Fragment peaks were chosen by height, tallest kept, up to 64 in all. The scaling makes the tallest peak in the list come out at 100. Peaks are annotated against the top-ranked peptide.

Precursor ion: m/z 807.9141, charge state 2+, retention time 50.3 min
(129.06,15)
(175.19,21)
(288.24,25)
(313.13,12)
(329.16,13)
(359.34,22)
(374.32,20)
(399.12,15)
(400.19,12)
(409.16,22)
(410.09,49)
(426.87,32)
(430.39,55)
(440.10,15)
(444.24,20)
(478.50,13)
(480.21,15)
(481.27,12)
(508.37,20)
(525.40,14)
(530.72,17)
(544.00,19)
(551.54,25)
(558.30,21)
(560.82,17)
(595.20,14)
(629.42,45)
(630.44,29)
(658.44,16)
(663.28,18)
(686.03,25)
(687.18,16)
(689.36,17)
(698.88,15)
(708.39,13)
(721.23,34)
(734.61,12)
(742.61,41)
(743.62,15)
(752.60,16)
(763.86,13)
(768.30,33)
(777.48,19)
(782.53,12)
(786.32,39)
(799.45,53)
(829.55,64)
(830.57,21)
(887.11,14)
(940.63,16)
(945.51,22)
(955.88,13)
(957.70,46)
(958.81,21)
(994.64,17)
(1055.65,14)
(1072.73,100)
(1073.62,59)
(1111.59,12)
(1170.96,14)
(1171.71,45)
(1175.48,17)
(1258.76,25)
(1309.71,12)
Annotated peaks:
mz,ion
175.19,y(1) +R
288.24,y(2) +L
359.34,y(3) +A
430.39,y(4) +A
558.30,y(5) +Q
629.42,y(6) +A
742.61,y(7) +I
829.55,y(8) +S
957.70,y(9) +Q
1072.73,y(10) +D
1171.71,y(11) +V
1258.76,y(12) +S
129.06,b(2) +AG
444.24,b(5) +NNS
658.44,b(7) +VD
786.32,b(8) +Q
940.63,y(9)-NH3
1055.65,y(10)-NH3
525.40,b(6)-H2O
1309.71,b(14)-H2O
329.16,a(4)
743.62,y(7) isotope
830.57,y(8) isotope
958.81,y(9) isotope
1073.62,y(10) isotope
Possible sequences:
1. AGNNSVDQSIAQAALR: 99%
Molecular formula: C65H111N23O25; Precursor mass error: +0.9 ppm; Matched intensity: 51%; Bond coverage: 13 of 15; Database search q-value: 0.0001; Neutral mass: 1613.814 Da

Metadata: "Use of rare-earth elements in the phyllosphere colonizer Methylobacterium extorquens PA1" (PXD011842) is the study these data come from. The sample comes from Methylorubrum extorquens PA1. Experimental condition: strain: PA1; material: bacterial cells. The enzyme used for digestion was trypsin. Spectra were recorded on Orbitrap Fusion using HCD fragmentation. MS2 resolution: low (0.5 m/z tolerance).